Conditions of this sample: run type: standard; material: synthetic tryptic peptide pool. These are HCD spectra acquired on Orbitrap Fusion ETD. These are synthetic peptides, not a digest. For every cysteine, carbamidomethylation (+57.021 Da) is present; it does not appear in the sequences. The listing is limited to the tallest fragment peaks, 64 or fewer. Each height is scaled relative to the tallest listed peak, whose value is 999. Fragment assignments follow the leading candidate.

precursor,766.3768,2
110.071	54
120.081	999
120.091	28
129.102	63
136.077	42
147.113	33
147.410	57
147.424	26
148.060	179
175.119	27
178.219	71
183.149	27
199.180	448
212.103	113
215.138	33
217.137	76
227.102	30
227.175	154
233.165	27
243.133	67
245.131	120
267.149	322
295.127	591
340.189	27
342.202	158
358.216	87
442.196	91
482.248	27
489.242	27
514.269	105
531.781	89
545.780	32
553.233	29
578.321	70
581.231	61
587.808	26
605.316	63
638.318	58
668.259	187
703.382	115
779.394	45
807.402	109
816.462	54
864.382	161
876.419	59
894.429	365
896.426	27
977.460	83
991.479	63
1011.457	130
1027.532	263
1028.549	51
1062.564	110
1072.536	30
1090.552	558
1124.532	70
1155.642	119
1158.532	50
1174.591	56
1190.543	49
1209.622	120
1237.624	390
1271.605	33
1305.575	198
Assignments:
148.060 → y1
295.127 → y2
442.196 → y3
638.318 → y5
1190.543 → y10
1305.575 → y11
227.175 → b2
342.202 → b3
807.402 → b7
894.429 → b8
991.479 → b9
1090.552 → b10
545.780 → b10 2+
1237.624 → b11
876.419 → b8-H2O
1072.536 → b10-H2O
199.180 → a2
779.394 → a7
1062.564 → a10
1209.622 → a11
110.071 → Imm-H
120.081 → Imm-F
Best match: IIDVNDHSPVFFE
Probability: 99%
Modifications: none | Elemental formula: C71H102N16O22 | Calculated mass: 1530.7355 Da | Error: +2.3 ppm | Specificity: one end was not made by the enzyme